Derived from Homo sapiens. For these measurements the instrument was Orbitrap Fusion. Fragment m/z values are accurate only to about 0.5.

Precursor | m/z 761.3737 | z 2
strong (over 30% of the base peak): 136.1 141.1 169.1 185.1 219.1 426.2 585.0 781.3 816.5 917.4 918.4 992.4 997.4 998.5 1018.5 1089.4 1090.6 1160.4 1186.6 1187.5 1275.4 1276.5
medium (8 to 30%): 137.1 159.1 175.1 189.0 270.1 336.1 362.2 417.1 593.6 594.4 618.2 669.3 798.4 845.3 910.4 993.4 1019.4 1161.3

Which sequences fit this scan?
MGFPATTFQDIQR(+10.01)
Certainty: high

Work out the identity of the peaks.
y1 at 185.1, b2 at 189.0, b3 at 336.1, y3 at 426.2, y5 at 669.3, y6-H2O at 798.4, y6 at 816.5, y7 at 917.4, y8 at 1018.5, y8 iso1 at 1019.4, y9 at 1089.4, y9 iso1 at 1090.6, y10 at 1186.6, y10 iso1 at 1187.5